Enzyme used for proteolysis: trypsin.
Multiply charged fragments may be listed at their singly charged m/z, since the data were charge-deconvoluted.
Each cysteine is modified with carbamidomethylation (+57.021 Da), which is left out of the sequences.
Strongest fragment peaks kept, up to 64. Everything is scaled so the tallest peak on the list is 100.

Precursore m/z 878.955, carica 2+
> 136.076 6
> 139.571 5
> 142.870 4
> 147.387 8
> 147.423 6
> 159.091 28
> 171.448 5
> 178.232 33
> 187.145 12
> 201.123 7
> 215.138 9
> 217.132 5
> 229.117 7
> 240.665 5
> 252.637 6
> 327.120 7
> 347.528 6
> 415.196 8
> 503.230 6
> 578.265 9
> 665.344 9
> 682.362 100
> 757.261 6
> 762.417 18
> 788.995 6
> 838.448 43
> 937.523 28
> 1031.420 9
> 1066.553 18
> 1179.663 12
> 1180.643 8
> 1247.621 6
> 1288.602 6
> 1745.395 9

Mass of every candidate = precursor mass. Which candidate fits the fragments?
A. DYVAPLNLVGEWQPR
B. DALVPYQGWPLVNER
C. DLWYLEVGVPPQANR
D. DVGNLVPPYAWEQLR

C, that is, DLWYLEVGVPPQANR.

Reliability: 99%
Fragment matches:
ion	m/z
y6	682.36
y8	838.45
y9	937.52
y10	1066.55
y11	1179.66
b2	229.12
b3	415.20
b4	578.27
y6-NH3	665.34
a2	201.12
immonium Y	136.08
immonium W	159.09